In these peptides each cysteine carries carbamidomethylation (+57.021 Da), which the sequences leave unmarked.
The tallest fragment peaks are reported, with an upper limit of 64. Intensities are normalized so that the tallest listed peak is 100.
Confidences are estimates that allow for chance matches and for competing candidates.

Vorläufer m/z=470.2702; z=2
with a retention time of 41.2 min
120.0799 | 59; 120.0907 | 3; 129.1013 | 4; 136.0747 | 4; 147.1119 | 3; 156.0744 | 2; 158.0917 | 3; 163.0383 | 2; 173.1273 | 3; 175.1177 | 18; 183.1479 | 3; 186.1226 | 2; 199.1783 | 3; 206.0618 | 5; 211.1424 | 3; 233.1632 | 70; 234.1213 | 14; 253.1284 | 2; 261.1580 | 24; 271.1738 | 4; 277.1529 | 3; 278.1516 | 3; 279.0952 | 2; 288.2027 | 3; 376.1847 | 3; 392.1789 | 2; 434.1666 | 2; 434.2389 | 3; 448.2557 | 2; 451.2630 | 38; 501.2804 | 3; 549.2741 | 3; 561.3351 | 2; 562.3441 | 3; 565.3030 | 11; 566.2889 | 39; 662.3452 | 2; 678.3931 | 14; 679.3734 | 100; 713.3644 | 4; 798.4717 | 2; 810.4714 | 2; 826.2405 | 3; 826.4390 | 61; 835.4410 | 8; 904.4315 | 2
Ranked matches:
* IFIDYLR - 0.99
Modified residues: none; Elemental formula: C46H70N10O11; Explained intensity: 80%; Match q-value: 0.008
Interpreted peaks:
y5 679.37
a2 233.16
y6 826.44
Imm-F 120.08
y4 566.29
y3 451.26
b2 261.16
y1 175.12
Imm-Y 136.07
y2-NH3 271.17
y2 288.20
y1-NH3 158.09
internal-YL 277.15
internal-FID 376.18
y3-NH3 434.24
y5-NH3 662.35
internal-DY 279.10
internal-IDY 392.18

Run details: Digestion enzyme: trypsin. Tandem mass spectra were obtained on Orbitrap Exploris 480 by means of HCD fragmentation.